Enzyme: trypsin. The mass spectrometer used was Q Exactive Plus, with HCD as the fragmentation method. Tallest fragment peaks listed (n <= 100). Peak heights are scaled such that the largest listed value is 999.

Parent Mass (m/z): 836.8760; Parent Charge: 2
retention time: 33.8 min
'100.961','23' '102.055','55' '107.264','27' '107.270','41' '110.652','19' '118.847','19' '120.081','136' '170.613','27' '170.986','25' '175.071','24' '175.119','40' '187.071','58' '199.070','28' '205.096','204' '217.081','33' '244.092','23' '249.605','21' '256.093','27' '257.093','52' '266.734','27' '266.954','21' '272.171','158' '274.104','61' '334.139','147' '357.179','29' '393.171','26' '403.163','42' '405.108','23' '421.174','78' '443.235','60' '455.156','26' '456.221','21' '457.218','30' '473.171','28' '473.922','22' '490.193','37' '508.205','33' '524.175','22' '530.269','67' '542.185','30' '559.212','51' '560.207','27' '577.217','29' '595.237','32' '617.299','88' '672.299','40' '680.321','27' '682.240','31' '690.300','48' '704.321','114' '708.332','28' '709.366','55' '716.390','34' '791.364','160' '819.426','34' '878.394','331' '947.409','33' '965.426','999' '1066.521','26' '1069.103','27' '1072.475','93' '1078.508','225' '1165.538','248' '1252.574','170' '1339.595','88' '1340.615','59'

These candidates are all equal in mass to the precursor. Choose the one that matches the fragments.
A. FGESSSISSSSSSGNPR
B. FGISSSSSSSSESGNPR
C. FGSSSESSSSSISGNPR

FGESSSISSSSSSGNPR, choice A.

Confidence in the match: secure, 99%
Peak assignments:
175.119  y1
272.171  y2
443.235  y4
530.269  y5
617.299  y6
704.321  y7
791.364  y8
878.394  y9
965.426  y10
1078.508  y11
1165.538  y12
1252.574  y13
1339.595  y14
205.096  b2
334.139  b3
421.174  b4
508.205  b5
595.237  b6
947.409  y10-H2O
403.163  b4-H2O
490.193  b5-H2O
577.217  b6-H2O
690.300  b7-H2O
175.071  internal SS
187.071  internal GE
199.070  internal ES-H2O
217.081  internal ES
256.093  internal GES-H2O
274.104  internal GES
102.055  imm(E)
120.081  imm(F)